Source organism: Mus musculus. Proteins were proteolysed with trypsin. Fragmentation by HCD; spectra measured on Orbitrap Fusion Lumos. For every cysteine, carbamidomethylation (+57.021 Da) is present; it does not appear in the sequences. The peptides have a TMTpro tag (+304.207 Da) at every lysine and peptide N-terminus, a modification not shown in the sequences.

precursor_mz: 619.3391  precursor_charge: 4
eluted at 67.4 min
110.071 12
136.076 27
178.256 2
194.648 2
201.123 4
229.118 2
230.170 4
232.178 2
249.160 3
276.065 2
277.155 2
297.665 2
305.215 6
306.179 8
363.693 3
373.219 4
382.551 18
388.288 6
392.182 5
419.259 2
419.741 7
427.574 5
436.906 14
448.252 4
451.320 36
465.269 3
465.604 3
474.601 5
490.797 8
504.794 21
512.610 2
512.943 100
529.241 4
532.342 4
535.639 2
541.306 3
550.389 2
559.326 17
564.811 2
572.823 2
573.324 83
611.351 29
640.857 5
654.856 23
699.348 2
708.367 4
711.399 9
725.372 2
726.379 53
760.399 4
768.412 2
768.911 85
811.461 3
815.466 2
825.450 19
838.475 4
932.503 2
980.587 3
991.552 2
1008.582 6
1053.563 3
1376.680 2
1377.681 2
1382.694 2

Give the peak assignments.
| m/z | ion |
|---|---|
| 451.32 | y1 |
| 611.35 | y2 |
| 306.18 | y2++ |
| 726.38 | y3 |
| 363.69 | y3++ |
| 825.45 | y4 |
| 1053.56 | y6 |
| 838.48 | b4 |
| 419.74 | b4++ |
| 448.25 | b5++ |
| 1008.58 | b6 |
| 504.79 | b6++ |
| 573.32 | b7++ |
| 382.55 | b7+++ |
| 654.86 | b8++ |
| 436.91 | b8+++ |
| 711.40 | b9++ |
| 474.60 | b9+++ |
| 768.91 | b10++ |
| 512.94 | b10+++ |
| 932.50 | b13++ |
| 297.67 | y2-NH3++ |
| 708.37 | y3-H2O |
| 725.37 | y9-NH3++ |
| 991.55 | b6-NH3 |
| 564.81 | b7-NH3++ |
| 760.40 | b10-NH3++ |
| 980.59 | a6 |
| 201.12 | int LD-CO |
| 229.12 | int LD |
| 249.16 | int YL-CO |
| 276.07 | int DC |
| 277.16 | int YL |
| 392.18 | int YLD |
| 529.24 | int HYLD |
| 110.07 | immonium H |
| 136.08 | immonium Y |
| 305.22 | intact tag |

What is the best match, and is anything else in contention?
VRYDGIHYLDIVDCK
Est. probability: 99%

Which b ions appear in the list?
b4, b5, b6, b7, b8, b9, b10 and b13.